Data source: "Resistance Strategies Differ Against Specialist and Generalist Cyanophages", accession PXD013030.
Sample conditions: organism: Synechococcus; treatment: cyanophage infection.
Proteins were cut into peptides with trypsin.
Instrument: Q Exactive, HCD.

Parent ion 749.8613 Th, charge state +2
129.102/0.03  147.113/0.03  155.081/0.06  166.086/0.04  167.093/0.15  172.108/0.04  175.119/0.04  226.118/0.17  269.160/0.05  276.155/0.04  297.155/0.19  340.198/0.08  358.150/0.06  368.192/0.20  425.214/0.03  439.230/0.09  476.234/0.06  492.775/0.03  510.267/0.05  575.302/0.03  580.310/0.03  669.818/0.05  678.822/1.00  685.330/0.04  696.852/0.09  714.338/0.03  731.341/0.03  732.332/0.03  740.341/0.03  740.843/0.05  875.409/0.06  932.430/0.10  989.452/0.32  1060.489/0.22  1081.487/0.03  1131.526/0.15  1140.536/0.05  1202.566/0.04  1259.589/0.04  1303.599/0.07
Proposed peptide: AAPGAAAGGGGGEVAEEK (99%)
Modified residues: none
Elemental formula: C61H99N19O25
Calculated monoisotopic mass: 1497.7059 Da
Error: +1.4 ppm
Share of listed intensity explained: 79%
Measured neutral mass: 1497.708 Da
Residues the ladder does not order: G10-E13, A15-E16
Identified fragments:
- 147.113: y1+
- 276.155: y2+
- 476.234: y4+
- 575.302: y5+
- 875.409: y9+
- 932.430: y10+
- 989.452: y11+
- 1060.489: y12+
- 1131.526: y13+
- 1202.566: y14+
- 1259.589: y15+
- 678.822: y16++
- 714.338: y17++
- 297.155: b4+
- 368.192: b5+
- 439.230: b6+
- 510.267: b7+
- 129.102: y1-H2O+
- 669.818: y16-H2O++
- 269.160: a4+
- 340.198: a5+
- 155.081: internal PG
- 226.118: internal APG
- 425.214: internal PGAAAG